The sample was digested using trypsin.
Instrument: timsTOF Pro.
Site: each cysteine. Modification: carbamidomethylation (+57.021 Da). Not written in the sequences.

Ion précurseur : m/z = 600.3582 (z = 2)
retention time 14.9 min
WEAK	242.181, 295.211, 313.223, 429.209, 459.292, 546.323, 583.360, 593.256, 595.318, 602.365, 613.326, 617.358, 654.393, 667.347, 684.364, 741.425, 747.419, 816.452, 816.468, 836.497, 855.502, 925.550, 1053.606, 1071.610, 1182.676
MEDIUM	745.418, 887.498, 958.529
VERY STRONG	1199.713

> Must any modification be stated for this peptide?
No, nothing to report.

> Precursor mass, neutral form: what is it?
(m/z − 1.00728) × 2 = 1198.702 Da.

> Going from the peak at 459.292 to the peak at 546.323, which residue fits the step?
It works out to 87.031, which fits serine (S) (residue mass 87.032).

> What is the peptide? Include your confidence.
KIAAAQASLAQK
ID confidence: 99%

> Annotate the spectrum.
295.211 → b(3)-H2O
313.223 → b(3)
459.292 → y(4)
546.323 → y(5)
583.360 → b(6)
617.358 → y(6)
654.393 → b(7)
741.425 → b(8)
745.418 → y(7)
816.452 → y(8)
836.497 → b(9)-H2O
887.498 → y(9)
925.550 → b(10)
958.529 → y(10)
1053.606 → b(11)
1071.610 → y(11)
1199.713 → parent